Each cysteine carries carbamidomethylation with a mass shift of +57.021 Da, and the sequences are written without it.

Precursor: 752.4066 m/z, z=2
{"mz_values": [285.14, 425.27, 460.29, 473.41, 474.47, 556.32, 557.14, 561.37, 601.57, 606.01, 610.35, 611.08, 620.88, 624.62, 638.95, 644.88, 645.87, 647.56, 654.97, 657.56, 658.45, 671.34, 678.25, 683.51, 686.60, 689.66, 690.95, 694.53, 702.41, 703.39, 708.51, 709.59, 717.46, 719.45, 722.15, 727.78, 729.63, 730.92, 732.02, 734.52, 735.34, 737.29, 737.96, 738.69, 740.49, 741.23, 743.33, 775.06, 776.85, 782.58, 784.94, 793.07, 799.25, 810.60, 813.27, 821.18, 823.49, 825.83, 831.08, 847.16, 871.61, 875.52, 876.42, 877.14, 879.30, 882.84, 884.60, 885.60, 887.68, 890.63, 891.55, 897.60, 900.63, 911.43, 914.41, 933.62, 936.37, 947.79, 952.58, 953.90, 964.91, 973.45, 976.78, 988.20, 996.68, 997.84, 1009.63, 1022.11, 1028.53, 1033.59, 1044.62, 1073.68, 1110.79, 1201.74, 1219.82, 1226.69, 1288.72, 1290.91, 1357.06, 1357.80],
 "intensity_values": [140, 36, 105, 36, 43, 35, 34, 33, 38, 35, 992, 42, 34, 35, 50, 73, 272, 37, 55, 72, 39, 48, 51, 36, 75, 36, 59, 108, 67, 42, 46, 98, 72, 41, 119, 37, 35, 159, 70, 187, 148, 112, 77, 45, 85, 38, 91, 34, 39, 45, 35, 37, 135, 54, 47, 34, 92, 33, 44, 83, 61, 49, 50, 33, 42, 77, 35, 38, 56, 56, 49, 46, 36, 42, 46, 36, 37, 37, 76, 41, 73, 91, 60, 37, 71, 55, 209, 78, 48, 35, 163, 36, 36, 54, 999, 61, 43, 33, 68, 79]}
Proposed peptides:
1. (carb)-GLAPLGEEYASILK, probability 90%
Modified residues: carbamylation on the N-terminus
Elemental formula: C68H110N16O22
Precursor mass error: +0.4 ppm
Explained intensity: 44%
Backbone bonds with an ion: 9 of 13
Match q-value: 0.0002
Fragment ions: b3 at 285.14 | y4 at 460.29 | y11 2+ at 610.35 | y12 2+ at 645.87 | y6 at 694.53 | p-H2O 2+ at 743.33 | b8 at 810.60 | y7 at 823.49 | y8 at 952.58 | b9 at 973.45 | y9 at 1009.63 | b10 at 1044.62 | y11-H2O at 1201.74 | y11 at 1219.82 | b12-H2O at 1226.69 | b13 at 1357.80

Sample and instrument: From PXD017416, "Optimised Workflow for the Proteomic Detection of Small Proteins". Source organism: Bacillus subtilis subsp. subtilis str. 168. Sample details: strain: 168 trp+; material: cells; extract: Lys-C digest; method: LTQ Orbitrap Elite, CID. Ions fragmented via CID. MS2 resolution: low (0.5 m/z tolerance).